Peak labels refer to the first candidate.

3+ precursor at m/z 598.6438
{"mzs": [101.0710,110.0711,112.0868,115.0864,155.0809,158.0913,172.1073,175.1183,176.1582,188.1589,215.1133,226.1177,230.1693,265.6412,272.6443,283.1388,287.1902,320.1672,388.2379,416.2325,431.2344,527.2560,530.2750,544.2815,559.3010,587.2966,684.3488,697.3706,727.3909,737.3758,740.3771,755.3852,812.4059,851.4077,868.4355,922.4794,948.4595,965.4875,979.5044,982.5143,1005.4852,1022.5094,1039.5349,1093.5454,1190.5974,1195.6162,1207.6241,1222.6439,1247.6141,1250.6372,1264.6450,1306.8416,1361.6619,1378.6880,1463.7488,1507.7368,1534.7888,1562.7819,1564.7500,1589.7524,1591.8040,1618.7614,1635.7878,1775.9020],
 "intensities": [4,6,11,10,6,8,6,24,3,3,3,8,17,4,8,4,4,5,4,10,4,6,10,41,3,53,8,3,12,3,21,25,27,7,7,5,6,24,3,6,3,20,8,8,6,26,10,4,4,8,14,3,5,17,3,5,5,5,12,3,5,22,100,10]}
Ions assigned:
imm(Q): 101.0710
imm(R-NH3): 112.0868
internal GP: 155.0809
y1-NH3: 158.0913
y1: 175.1183
y2-NH3: 215.1133
internal PQ: 226.1177
tag ion: 230.1693
y6(2+): 272.6443
internal GPQ: 283.1388
b1: 287.1902
a2: 388.2379
b2: 416.2325
y5: 431.2344
y6-NH3: 527.2560
b3: 530.2750
y6: 544.2815
a4: 559.3010
b4: 587.2966
b5: 684.3488
a6: 727.3909
b6-H2O: 737.3758
y8-NH3: 740.3771
b6: 755.3852
b7: 812.4059
y9-NH3: 868.4355
y10-NH3: 965.4875
y10: 982.5143
y11-NH3: 1022.5094
y11: 1039.5349
y12-NH3: 1093.5454
y13-NH3: 1190.5974
y13: 1207.6241
a11: 1222.6439
y14-NH3: 1247.6141
b11: 1250.6372
y14: 1264.6450
y15-NH3: 1361.6619
y15: 1378.6880
y16: 1507.7368
a15: 1534.7888
b15: 1562.7819
Proposed sequence: (tmt)-GENGPAGPQGRP(ox)GAAGR
Confidence: probable
Mods: a TMT 6/10/11-plex tag on the N-terminus and oxidation on P12
Chemical formula: C70[13C]4H121N26[15N]O25
Calculated monoisotopic mass: 1792.9131 Da
Backbone bonds with an ion: 11 of 16
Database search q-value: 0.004
Source protein: Fibrillar collagen NC1 domain-containing protein (NEMVEDRAFT_v1g205652, A7S288)
Protein's organism: Nematostella vectensis

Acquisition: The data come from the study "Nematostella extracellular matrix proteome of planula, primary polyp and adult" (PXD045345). Species of origin: Nematostella vectensis. The sample: material: decellularized mesoglea (extracellular matrix). The digest was prepared with trypsin. Acquired on Q Exactive.